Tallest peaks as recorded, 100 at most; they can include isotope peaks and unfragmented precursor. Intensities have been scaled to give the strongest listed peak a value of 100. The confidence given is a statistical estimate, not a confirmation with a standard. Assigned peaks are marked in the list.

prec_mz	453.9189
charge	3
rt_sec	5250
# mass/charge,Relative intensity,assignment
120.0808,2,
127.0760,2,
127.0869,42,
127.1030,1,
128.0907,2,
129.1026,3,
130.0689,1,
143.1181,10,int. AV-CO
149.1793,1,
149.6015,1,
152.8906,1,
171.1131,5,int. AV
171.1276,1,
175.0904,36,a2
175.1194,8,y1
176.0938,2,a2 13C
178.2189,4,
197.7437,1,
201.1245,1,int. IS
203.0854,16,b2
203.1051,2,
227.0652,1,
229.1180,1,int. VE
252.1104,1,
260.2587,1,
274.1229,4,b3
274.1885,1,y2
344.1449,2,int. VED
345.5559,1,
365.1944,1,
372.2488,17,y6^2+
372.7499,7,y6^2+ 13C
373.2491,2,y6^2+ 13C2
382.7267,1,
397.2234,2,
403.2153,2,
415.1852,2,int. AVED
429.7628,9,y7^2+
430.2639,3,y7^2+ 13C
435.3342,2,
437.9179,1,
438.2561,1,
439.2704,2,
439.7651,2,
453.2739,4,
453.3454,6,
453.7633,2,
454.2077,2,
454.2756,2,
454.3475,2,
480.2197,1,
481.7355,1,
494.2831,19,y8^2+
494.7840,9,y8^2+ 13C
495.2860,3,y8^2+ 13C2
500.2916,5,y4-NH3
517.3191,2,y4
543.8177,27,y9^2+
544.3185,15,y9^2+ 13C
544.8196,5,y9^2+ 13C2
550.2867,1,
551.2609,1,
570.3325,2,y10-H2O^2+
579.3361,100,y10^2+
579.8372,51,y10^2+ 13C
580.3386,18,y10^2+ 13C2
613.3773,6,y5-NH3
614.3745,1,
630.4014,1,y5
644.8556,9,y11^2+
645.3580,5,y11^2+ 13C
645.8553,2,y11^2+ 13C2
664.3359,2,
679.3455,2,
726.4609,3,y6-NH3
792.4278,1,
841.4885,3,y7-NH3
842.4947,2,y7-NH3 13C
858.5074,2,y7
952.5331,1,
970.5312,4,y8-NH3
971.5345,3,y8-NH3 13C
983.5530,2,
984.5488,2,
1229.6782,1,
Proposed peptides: {"AMAVEDIISRVR": "99%"}
Mods: none | Precursor error: +0.6 ppm | Matched intensity: 79% | Observed mass: 1358.735 Da | Stretches of unproven order: S9-R10

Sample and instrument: Organism(s): Macaca mulatta. The proteins had been digested by trypsin. For these measurements the instrument was Orbitrap Fusion Lumos and fragmentation was done by HCD.